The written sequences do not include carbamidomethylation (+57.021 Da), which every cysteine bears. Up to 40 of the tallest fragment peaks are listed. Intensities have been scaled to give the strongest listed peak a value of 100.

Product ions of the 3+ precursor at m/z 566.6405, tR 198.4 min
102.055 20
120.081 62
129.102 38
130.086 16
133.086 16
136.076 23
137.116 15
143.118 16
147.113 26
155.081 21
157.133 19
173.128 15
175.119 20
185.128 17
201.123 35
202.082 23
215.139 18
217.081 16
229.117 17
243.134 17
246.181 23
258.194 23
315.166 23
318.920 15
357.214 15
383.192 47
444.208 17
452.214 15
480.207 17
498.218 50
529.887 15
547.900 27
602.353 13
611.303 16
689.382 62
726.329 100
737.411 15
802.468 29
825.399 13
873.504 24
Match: PGLDDLDVALSNLEVK
Conf.: firm
PTMs: none; Calculated monoisotopic mass: 1696.8883 Da; Explained intensity: 72%; Bond coverage: 11 of 15; Protein: Fermitin family homolog 3 (FERMT3, Q86UX7); Location: 318-333
Explained peaks: 147.11 = y1 +K, 246.18 = y2 +V, 602.35 = y5 +NLE, 689.38 = y6 +S, 802.47 = y7 +L, 873.50 = y8 +A, 155.08 = b2 +PG, 383.19 = b4 +LD, 498.22 = b5 +D, 611.30 = b6 +L, 726.33 = b7 +D, 825.40 = b8 +V, 129.10 = y1-H2O, 130.09 = y1-NH3, 357.21 = y3-H2O, 480.21 = b5-H2O, 157.13 = internal AL-CO, 173.13 = internal LS-CO, 185.13 = internal AL, 201.12 = internal LS, 202.08 = internal SN, 215.14 = internal LE-CO, 229.12 = internal LD, 243.13 = internal LE, 315.17 = internal LSN, 444.21 = internal SNLE, 102.06 = E immonium

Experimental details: Origin (species): Homo sapiens. Recorded for this sample: material: breast tumour tissue (FFPE) spiked with super-SILAC mix. Frag. method: HCD.